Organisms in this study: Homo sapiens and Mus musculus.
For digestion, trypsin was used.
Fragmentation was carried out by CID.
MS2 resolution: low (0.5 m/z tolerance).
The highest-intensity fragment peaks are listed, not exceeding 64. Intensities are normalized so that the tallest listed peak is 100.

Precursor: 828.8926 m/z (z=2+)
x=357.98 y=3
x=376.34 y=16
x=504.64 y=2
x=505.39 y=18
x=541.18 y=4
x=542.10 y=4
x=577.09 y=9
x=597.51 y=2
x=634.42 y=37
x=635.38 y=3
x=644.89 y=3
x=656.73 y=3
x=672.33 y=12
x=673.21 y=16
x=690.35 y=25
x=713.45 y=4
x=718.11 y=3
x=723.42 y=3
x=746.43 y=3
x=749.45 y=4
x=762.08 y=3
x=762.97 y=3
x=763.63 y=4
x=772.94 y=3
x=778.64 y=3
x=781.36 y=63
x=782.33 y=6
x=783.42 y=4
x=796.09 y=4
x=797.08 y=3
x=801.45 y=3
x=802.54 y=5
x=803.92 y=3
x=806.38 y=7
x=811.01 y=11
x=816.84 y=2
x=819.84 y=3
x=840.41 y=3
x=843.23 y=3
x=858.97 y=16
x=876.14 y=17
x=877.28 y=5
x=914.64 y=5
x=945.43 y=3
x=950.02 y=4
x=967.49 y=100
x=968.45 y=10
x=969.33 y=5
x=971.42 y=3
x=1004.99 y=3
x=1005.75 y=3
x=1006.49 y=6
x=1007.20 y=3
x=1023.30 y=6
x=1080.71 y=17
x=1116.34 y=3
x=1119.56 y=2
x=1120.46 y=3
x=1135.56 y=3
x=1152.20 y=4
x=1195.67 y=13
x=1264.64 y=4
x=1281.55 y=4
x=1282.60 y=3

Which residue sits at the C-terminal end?
K (lysine).

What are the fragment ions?
376.34 [y1], 505.39 [y2], 634.42 [y3], 781.36 [y4], 967.49 [y5], 1080.71 [y6], 1195.67 [y7], 577.09 [b5], 690.35 [b6], 876.14 [b7], 1281.55 [b10], 672.33 [b6-H2O], 673.21 [b6-NH3], 1006.49 [b8-NH3], 1135.56 [b9-NH3], 635.38 [y3 13C], 782.33 [y4 13C], 877.28 [b7 13C], 968.45 [y5 13C]

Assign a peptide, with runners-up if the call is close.
MNESDIWFEEK(+229.16)
Confidence: 99%

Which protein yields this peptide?
Sorting nexin-1 (SNX1, Q13596, Homo sapiens), residues 302 to 312 (shared; other genes: 1).